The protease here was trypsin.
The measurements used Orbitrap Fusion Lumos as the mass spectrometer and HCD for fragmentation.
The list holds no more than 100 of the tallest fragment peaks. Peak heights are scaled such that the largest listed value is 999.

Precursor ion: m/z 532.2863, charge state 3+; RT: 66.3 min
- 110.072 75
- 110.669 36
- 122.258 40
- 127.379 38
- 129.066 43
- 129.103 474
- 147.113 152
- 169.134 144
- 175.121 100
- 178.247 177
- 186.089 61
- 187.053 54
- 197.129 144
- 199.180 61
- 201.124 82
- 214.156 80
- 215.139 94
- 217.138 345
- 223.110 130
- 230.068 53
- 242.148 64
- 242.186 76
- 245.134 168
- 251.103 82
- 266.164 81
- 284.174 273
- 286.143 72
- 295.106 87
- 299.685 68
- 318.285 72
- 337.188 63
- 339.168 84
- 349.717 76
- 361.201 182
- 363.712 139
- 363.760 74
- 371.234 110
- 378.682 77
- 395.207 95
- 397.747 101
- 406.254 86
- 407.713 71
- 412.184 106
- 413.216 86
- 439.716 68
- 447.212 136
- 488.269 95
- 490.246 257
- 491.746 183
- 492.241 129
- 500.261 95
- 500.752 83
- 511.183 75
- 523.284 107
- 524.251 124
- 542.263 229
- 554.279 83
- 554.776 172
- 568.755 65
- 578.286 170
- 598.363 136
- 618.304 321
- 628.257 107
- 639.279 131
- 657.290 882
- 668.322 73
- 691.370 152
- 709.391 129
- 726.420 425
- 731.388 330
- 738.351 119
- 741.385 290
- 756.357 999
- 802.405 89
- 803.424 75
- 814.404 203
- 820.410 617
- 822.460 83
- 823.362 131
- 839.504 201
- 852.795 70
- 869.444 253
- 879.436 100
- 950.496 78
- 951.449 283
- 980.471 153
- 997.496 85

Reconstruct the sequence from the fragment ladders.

The precursor has m/z 532.2863 and charge 3+, which gives a neutral mass of 1593.837 Da.

Stepping through the y ions from the C-terminus, beginning from water plus a proton (19.018):
y1 147.113: +128.095 = K
y2 284.174: +137.061 = H
y3 413.216: +129.042 = E
y4 542.263: +129.047 = E
y5 657.290: +115.027 = D
y6 756.357: +99.067 = V
y7 869.444: +113.087 = L/I
y8 997.496: +128.052 = Q
Last y ion to MH+: 597.35 = residues left unassigned

In the b series, reading runs from the N-terminus and begins at a proton (1.007):
b2 242.186: +241.179 = perhaps K + L/I (order unknown)
b3 371.234: +129.048 = E
b5 598.363: +227.129 = perhaps A + R, or L/I + N, or Q + V (order unknown)
b6 726.420: +128.057 = Q
b7 839.504: +113.084 = L/I

These singly charged ions give only part of the sequence: <gap 241.179>E<gap 227.129>QLVDEEHK. Leu and Ile weigh the same, so both are written L.

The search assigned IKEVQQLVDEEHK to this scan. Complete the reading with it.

241.179 = IK (calculated 241.179)
227.129 = VQ (calculated 227.127)
Total: 1593.836 Da calculated, 1593.837 Da from the precursor.

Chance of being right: 99%
Assigned peaks: 756.357: y6; 657.290: y5; 129.103: y1-H2O; 726.420: b6; 741.385: y12^2; 284.174: y2; 490.246: y8-H2O^2; 869.444: y7; 542.263: y4; 839.504: b7; 554.776: y9-NH3^2; 980.471: y8-NH3; 147.113: y1; 363.712: b6^2; 598.363: b5; 639.279: y5-H2O; 709.391: b6-NH3; 524.251: y4-H2O; 738.351: y6-H2O; 371.234: b3; 395.207: y3-H2O; 413.216: y3; 997.496: y8; 822.460: b7-NH3; 554.279: y9-H2O^2; 266.164: y2-H2O; 378.682: y6^2; 242.186: b2; 110.072: immonium H; 511.183: int. DEEH; 668.322: y11-H2O^2; 299.685: b5^2